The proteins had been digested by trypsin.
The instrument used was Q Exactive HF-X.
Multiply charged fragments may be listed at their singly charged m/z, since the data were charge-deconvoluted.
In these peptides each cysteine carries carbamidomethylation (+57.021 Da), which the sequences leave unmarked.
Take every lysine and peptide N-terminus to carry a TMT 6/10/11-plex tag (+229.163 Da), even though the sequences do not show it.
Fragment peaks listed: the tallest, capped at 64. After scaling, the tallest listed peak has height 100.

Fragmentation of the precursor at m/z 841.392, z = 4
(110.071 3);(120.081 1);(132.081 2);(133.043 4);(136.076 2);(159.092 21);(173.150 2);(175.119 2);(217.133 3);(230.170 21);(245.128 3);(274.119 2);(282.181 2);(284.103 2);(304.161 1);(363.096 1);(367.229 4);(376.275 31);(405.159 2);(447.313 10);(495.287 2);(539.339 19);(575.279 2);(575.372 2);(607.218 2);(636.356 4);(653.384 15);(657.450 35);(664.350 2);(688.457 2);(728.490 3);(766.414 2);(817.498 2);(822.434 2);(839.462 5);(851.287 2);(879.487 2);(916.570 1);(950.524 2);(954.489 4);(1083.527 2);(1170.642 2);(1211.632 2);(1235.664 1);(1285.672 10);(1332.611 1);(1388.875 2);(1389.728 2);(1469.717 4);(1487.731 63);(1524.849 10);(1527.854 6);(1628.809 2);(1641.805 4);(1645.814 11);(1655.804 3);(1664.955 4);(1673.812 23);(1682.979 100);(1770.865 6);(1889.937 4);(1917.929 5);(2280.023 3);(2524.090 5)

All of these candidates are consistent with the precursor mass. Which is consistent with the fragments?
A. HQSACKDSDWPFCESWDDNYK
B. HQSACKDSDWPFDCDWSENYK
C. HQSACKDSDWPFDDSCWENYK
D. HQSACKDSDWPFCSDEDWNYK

D
Matched fragment ions of the b and y series: 11 for A, 11 for B, 11 for C and 16 for D.

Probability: 99%
What each peak is:
m/z 110.071: imm. H
m/z 120.081: imm. F
m/z 133.043: imm. C(cam)
m/z 136.076: imm. Y
m/z 159.092: imm. W
m/z 217.133: int. PF-28
m/z 230.170: whole tag
m/z 245.128: int. PF
m/z 363.096: int. CSD
m/z 367.229: b1
m/z 376.275: y1
m/z 405.159: int. PFC
m/z 495.287: b2
m/z 539.339: y2
m/z 607.218: int. PFCSD
m/z 636.356: y3-17
m/z 653.384: y3
m/z 822.434: y4-17
m/z 839.462: y4
m/z 954.489: y5
m/z 1083.527: y6
m/z 1170.642: b6
m/z 1285.672: b7
m/z 1469.717: b9-18
m/z 1487.731: b9
m/z 1645.814: a10
m/z 1655.804: b10-18
m/z 1673.812: b10
m/z 1770.865: b11
m/z 1889.937: a12
m/z 1917.929: b12
m/z 2280.023: b15
m/z 2524.090: b17